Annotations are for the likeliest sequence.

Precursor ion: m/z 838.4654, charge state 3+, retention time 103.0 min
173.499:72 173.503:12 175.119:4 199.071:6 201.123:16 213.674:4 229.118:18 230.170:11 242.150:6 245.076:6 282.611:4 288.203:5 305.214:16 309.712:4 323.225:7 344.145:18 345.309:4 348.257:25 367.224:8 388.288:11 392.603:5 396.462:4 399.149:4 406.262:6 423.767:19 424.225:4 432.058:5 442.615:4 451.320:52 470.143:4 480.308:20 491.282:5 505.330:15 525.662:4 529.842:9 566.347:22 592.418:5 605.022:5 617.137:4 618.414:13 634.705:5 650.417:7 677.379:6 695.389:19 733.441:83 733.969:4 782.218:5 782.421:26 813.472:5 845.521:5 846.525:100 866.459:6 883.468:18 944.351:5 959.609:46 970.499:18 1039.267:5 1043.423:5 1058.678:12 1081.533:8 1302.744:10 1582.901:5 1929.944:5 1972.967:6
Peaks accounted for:
- 201.123: LD-28 internal
- 229.118: LD internal
- 242.150: LQ internal
- 245.076: ED internal
- 305.214: whole tag
- 344.145: VED internal
- 406.262: b1
- 451.320: y1
- 505.330: b2
- 566.347: y2
- 618.414: b3
- 677.379: y3-18
- 695.389: y3
- 733.441: b4
- 782.421: y4
- 846.525: b5
- 883.468: y5
- 959.609: b6
- 970.499: y6
- 1058.678: b7
- 1081.533: y7-17
- 1302.744: b9
Rank 1: (+304.21)-TVLDLIVEDLQSTSEDK(+304.21), probability 0.99
Modifications: a TMTpro tag on the N-terminus and a TMTpro tag on K17
Neutral mass: 2512.374 Da
Residues whose order the peaks leave open: E8-D9, L10-Q11

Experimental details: This one is from Rattus norvegicus. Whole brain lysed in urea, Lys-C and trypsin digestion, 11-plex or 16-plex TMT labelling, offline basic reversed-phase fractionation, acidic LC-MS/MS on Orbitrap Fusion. The sample: material: whole brain. The sample was digested using trypsin. How were the spectra acquired? On Orbitrap Fusion, using HCD.